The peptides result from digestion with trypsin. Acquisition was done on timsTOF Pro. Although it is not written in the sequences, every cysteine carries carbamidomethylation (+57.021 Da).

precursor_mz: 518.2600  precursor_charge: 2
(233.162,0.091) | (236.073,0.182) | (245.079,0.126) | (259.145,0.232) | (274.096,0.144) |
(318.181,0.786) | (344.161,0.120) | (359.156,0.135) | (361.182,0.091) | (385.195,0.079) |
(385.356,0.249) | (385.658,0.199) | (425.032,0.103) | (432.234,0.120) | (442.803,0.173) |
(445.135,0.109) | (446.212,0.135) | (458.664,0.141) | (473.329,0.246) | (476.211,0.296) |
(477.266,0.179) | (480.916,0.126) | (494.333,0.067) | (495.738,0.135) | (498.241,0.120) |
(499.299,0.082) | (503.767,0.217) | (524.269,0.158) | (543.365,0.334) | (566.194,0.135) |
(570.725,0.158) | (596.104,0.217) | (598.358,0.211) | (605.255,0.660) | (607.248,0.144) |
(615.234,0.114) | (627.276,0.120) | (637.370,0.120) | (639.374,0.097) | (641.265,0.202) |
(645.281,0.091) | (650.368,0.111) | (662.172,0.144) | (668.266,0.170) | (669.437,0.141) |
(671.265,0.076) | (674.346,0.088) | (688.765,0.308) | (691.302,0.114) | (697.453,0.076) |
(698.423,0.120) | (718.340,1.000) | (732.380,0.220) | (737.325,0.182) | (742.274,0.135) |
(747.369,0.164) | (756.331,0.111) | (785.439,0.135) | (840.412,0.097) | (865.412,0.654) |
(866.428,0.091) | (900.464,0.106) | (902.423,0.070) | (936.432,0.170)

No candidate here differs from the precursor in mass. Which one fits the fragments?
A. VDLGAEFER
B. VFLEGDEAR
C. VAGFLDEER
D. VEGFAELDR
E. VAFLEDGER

The answer is E. Series b and y, matched ions: 1 for A, 1 for B, 2 for C, 1 for D and 7 for E.

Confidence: 99%
Fragment ions: b3 = 318.181, y3-NH3 = 344.161, y3 = 361.182, y4 = 476.211, y5 = 605.255, y6 = 718.340, y7 = 865.412, y8 = 936.432